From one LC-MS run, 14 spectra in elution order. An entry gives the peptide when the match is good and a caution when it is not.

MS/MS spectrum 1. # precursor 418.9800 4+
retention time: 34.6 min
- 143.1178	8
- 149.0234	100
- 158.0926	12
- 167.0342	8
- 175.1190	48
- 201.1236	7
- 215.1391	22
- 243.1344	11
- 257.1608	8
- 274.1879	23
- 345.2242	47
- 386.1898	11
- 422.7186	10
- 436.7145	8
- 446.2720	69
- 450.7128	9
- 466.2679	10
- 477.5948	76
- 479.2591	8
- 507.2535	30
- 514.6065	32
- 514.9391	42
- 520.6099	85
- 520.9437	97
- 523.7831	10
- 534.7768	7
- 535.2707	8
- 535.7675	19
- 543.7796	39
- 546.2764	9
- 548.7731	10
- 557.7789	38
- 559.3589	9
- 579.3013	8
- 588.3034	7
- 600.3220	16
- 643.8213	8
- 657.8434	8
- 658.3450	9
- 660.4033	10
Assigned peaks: {"y13+++ iso1": 520.9437, "y13+++": 520.6099, "y12+++": 477.5948, "y4": 446.2720, "y1": 175.1190, "y3": 345.2242, "b9++": 557.7789, "b8++": 507.2535, "y2": 274.1879, "a2": 215.1391, "y1-NH3": 158.0926, "b2": 243.1344, "y6": 660.4033, "y8++": 466.2679, "b9-H2O++": 548.7731, "y9++": 523.7831, "y5": 559.3589, "y11-NH3++ iso1": 658.3450, "y2-NH3": 257.1608, "y11-NH3++": 657.8434, "y10-H2O++": 579.3013, "y10++": 588.3034}
Best candidate: LEVREDRDTITAVR
ID confidence: 0.99

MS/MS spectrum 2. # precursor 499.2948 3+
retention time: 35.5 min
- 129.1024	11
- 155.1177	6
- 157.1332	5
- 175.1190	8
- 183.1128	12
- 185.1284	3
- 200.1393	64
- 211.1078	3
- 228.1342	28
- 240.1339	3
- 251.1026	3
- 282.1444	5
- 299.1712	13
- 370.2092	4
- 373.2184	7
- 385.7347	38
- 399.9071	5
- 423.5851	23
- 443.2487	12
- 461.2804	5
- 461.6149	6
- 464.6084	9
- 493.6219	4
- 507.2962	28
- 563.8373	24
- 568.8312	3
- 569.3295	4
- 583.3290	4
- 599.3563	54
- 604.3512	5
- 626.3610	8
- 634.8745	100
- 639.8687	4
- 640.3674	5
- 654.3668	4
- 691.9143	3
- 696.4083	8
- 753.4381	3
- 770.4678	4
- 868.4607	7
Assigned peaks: {"y12++": 634.8745, "a2": 200.1393, "y11++": 599.3563, "y7++": 385.7347, "y9++": 507.2962, "b2": 228.1342, "y10++": 563.8373, "y12+++": 423.5851, "b3": 299.1712, "y8++": 443.2487, "y12-NH3++": 626.3610, "y1": 175.1190, "y3": 373.2184, "y8-NH3": 868.4607, "y13+++ iso1": 461.6149, "y11+++": 399.9071, "int(LA-CO)": 157.1332, "y13+++": 461.2804, "b3-NH3": 282.1444, "y6-NH3": 654.3668, "y7": 770.4678, "prec-NH3+++": 493.6219, "b4": 370.2092, "y5-NH3": 583.3290, "b2-NH3": 211.1078, "y7-NH3": 753.4381, "int(LA)": 185.1284}
Best candidate: NLAAIKDVAARPTR
ID confidence: 0.99

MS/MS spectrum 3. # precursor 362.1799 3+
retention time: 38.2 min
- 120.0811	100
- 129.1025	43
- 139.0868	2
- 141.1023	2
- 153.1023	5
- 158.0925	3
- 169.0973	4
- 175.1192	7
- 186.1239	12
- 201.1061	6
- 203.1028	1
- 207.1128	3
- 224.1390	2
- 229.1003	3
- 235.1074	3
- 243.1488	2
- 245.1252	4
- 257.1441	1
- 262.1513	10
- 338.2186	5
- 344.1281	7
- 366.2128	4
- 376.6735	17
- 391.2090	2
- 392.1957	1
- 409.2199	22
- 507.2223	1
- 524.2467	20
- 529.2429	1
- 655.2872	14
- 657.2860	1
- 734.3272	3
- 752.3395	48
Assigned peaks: {"F immonium": 120.0811, "y6": 752.3395, "y3": 409.2199, "y4": 524.2467, "y6++": 376.6735, "y5": 655.2872, "int(GK)": 186.1239, "y2": 262.1513, "y1": 175.1192, "int(PMD)": 344.1281, "int(PM-CO)": 201.1061, "y2-NH3": 245.1252, "b4-NH3++": 207.1128, "int(FS)": 235.1074, "int(PM)": 229.1003, "y1-NH3": 158.0925, "y6-H2O": 734.3272, "y3-H2O": 391.2090, "y4-NH3": 507.2223, "y3-NH3": 392.1957}
Best candidate: FGKPMDFSR
ID confidence: 0.99

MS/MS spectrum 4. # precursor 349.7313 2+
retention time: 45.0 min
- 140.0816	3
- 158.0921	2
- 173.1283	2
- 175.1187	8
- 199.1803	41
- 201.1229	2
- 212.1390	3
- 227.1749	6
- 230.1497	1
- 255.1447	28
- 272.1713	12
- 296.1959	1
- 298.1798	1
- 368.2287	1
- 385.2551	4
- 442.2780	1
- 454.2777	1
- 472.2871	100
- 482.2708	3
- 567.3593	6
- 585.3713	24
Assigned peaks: no ion series assigned
Best candidate: unknown

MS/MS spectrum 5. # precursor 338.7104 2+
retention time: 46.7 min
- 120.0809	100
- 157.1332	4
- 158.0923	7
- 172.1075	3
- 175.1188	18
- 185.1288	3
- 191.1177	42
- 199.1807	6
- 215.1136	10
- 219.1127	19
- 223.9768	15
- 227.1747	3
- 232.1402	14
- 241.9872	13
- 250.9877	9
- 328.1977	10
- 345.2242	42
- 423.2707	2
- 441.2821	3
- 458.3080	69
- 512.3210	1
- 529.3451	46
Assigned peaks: no ion series assigned
Best candidate: not identified

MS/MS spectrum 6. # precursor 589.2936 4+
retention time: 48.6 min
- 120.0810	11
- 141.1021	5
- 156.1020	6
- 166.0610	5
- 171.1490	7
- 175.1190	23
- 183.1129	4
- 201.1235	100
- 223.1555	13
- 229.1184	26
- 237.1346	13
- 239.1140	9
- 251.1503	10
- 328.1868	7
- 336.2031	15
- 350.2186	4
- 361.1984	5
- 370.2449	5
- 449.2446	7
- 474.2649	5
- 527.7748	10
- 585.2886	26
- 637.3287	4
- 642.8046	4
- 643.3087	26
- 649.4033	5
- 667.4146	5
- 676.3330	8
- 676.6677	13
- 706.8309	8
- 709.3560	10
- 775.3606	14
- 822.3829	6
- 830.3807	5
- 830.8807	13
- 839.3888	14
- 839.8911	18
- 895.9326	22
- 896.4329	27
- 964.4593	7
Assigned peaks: {"a2": 201.1235, "y14++ iso1": 896.4329, "b2": 229.1184, "y15+++": 643.3087, "y9++": 585.2886, "y1": 175.1190, "y14++": 895.9326, "y13++ iso1": 839.8911, "int(VVH)": 336.2031, "y13++": 839.3888, "y12++": 775.3606, "int(VH)": 237.1346, "y16+++ iso1": 676.6677, "int(HI-CO)": 223.1555, "y13-NH3++": 830.8807, "F immonium": 120.0810, "y8++": 527.7748, "int(HI)": 251.1503, "y17+++": 709.3560, "y16+++": 676.3330, "y11++": 706.8309, "y15++": 964.4593, "b3": 328.1868, "y4": 474.2649, "y13-H2O++": 830.3807, "y10++": 642.8046, "int(VHI)": 350.2186, "y5": 637.3287}
Best candidate: DIVVHIQHQDDRNFYALDR
ID confidence: 0.99

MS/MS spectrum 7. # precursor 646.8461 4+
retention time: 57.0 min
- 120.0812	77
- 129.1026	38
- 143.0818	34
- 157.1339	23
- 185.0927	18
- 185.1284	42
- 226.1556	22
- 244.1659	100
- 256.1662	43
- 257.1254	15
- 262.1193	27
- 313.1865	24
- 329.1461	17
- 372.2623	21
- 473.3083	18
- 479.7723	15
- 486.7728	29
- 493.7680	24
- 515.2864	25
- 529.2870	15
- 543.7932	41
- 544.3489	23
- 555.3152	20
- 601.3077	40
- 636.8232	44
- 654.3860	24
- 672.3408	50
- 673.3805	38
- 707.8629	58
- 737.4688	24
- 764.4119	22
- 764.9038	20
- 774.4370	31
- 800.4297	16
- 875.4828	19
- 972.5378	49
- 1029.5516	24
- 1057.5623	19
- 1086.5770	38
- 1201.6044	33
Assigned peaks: {"y2": 244.1659, "F immonium": 120.0812, "y15++": 707.8629, "y14++": 672.3408, "y9": 972.5378, "y13++": 636.8232, "int(AAL)": 256.1662, "int(AL)": 185.1284, "y11++": 543.7932, "y12++": 601.3077, "y1-H2O": 129.1026, "y6": 673.3805, "y11": 1086.5770, "int(AA)": 143.0818, "y12": 1201.6044, "y7": 774.4370, "y9++": 486.7728, "int(FN)": 262.1193, "y10++": 515.2864, "b3": 313.1865, "b6": 654.3860, "b9++": 493.7680, "y10": 1029.5516, "y5": 544.3489, "int(AL-CO)": 157.1339, "y2-H2O": 226.1556, "y16++": 764.4119, "y3": 372.2623, "y16++ iso1": 764.9038, "b5": 555.3152, "b10": 1057.5623, "y8": 875.4828, "y4": 473.3083, "b2": 185.0927, "int(AAAD)": 329.1461, "int(NAA)": 257.1254, "b10++": 529.2870}
Best candidate: PSKLEVFNAALAAADGGPTTEATKPK
ID confidence: 0.90

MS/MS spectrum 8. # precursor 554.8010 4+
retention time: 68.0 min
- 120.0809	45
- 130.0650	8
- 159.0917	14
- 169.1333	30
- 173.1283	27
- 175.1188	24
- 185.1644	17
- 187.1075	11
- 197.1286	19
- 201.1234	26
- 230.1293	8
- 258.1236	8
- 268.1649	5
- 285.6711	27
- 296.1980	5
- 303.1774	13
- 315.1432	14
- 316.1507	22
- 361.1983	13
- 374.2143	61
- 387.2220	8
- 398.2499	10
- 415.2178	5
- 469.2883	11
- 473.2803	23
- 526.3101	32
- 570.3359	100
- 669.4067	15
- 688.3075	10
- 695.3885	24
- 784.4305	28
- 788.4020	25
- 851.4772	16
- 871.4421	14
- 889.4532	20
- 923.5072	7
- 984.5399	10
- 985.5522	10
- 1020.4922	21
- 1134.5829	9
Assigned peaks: {"y6": 570.3359, "y4": 374.2143, "b2-NH3++": 120.0809, "b6": 526.3101, "int(VP-CO)": 169.1333, "y8": 784.4305, "y6++": 285.6711, "int(VT-CO)": 173.1283, "int(VT)": 201.1234, "b8": 788.4020, "y1": 175.1188, "y5": 473.2803, "int(TVD)": 316.1507, "b10": 1020.4922, "b9": 889.4532, "int(VP)": 197.1286, "y7": 669.4067, "b9-H2O": 871.4421, "y3": 303.1774, "b5": 469.2883, "y10 iso1": 985.5522, "b4": 398.2499, "y10": 984.5399, "int(VPV)": 296.1980, "int(PVA)": 268.1649, "int(VTVD)": 415.2178}
Best candidate: RVAAAGFDTMLVTVDVPVAGAR
ID confidence: 0.99

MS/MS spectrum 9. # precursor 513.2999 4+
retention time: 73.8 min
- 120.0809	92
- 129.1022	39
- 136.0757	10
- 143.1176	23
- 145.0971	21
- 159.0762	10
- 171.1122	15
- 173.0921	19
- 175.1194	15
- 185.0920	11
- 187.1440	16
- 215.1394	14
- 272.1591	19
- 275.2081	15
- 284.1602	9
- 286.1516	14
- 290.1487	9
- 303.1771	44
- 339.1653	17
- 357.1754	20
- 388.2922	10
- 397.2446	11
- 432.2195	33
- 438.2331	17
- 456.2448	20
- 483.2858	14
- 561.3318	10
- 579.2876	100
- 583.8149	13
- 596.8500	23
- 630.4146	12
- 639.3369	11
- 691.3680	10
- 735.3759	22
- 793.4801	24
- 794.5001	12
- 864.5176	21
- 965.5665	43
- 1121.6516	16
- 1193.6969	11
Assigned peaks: {"y8": 965.5665, "y1-H2O": 129.1022, "y6": 793.4801, "y11++": 596.8500, "y7": 864.5176, "a2": 145.0971, "b4-H2O": 357.1754, "b5-H2O": 456.2448, "int(ITG)": 272.1591, "b2": 173.0921, "y10": 1121.6516, "y2": 275.2081, "y8++": 483.2858, "y5": 630.4146, "y6++": 397.2446, "y10++": 561.3318, "y3": 388.2922, "Y immonium": 136.0757}
Best candidate: ATTTVITGLAGVTAYEILKK
ID confidence: 0.90

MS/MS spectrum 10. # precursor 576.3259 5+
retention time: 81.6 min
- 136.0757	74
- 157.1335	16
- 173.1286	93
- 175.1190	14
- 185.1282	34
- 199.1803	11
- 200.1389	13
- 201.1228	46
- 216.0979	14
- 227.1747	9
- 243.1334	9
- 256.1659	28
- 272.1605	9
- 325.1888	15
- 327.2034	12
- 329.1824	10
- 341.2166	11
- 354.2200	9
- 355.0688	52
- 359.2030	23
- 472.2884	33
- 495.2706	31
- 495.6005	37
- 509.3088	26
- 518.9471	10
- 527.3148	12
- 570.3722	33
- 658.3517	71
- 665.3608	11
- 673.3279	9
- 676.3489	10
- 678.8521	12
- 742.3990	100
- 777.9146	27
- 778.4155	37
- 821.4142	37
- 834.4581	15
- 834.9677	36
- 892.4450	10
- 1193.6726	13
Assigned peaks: {"y13++": 742.3990, "a2": 173.1286, "b2": 201.1228, "y14++ iso1": 778.4155, "y13+++ iso1": 495.6005, "b17-NH3++": 834.9677, "int(LA)": 185.1282, "y5": 570.3722, "y13+++": 495.2706, "int(LAA)": 256.1659, "y14++": 777.9146, "b6-H2O": 509.3088, "int(LA-CO)": 157.1335, "b4-H2O": 325.1888, "y15++": 834.4581, "int(TN)": 216.0979, "b12-NH3": 1193.6726, "y3-NH3++": 200.1389, "b6": 527.3148, "int(AALA)": 327.2034, "int(LL-CO)": 199.1803, "int(NIL)": 341.2166, "y11++": 665.3608, "y14+++": 518.9471, "int(TNI)": 329.1824, "int(LE)": 243.1334, "b3": 272.1605, "int(LL)": 227.1747, "y6++": 354.2200}
Best candidate: SLAALALLETNILAPGHGELWHGPIRK
ID confidence: 0.90

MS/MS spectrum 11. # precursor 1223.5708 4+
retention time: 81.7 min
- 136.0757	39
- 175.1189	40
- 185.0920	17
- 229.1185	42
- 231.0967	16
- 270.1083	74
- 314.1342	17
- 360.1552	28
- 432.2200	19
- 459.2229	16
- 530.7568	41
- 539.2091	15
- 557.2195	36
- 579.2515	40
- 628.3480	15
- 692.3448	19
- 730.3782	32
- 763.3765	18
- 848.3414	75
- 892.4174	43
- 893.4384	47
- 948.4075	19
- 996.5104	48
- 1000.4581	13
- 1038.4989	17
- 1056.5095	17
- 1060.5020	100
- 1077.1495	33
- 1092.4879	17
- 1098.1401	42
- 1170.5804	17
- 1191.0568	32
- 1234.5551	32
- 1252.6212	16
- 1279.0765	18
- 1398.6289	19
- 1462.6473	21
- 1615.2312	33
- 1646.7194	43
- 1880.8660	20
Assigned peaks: no ion series assigned
Best candidate: not identified

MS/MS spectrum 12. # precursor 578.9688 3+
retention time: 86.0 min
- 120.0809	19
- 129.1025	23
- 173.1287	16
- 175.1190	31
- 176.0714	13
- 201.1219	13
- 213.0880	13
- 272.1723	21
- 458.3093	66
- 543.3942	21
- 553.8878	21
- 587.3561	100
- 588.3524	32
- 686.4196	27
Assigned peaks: {"y5": 587.3561, "y4": 458.3093, "y5 iso1": 588.3524, "y1": 175.1190, "y6": 686.4196, "int(TV-CO)": 173.1287, "b2-H2O": 213.0880, "int(TV)": 201.1219}
Best candidate: ETSSTKQDATVEVAIR
ID confidence: 0.90

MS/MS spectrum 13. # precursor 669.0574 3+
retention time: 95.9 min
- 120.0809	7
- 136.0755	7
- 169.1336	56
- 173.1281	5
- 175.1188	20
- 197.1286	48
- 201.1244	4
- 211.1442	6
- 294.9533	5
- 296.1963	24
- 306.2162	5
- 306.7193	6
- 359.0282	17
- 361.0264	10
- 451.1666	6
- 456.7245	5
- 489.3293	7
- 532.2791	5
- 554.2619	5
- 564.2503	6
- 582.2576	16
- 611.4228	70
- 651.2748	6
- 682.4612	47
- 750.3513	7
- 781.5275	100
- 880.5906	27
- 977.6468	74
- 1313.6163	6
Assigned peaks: {"y7": 781.5275, "y9": 977.6468, "y5": 611.4228, "int(VP-CO)": 169.1336, "int(VP)": 197.1286, "y6": 682.4612, "y8": 880.5906, "int(VPV)": 296.1963, "y1": 175.1188, "b5": 582.2576, "F immonium": 120.0809, "y9++": 489.3293, "Y immonium": 136.0755, "b5-H2O": 564.2503, "int(PL)": 211.1442, "y5++": 306.2162, "a5": 554.2619, "a2": 173.1281, "b2": 201.1244}
Best candidate: LSYM[+15.9949]ALFSVPVVAPLLLR
ID confidence: 0.90

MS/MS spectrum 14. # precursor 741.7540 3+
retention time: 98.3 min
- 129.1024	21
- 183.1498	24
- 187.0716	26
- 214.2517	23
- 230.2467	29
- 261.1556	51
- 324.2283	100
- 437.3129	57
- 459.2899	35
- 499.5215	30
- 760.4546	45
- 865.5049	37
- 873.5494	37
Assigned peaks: {"b3": 324.2283, "b4": 437.3129, "y2": 261.1556, "y7": 760.4546, "b8": 865.5049, "y8": 873.5494, "y4": 459.2899, "int(EG)": 187.0716, "a2": 183.1498, "y1-H2O": 129.1024}
Best candidate: PLLIIAEDVEGEALSTLVVNK
ID confidence: 0.90

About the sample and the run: Origin (species): Mycobacterium tuberculosis TBR27. Membrane domains of Mycobacterium tuberculosis were separated by sucrose density gradient into the inner membrane domain (IMD) and the conventional plasma membrane-cell wall fraction (PM-CW). Proteomes were compared in biological triplicates. A separate IP experiment used PyrD-HA to purify IMD vesicles, with wild-type as negative control. Conditions of this sample: material: inner membrane domain fraction; medium: Middlebrook 7H9 with OADC. Digestion of the proteins employed trypsin. The instrument was Q Exactive.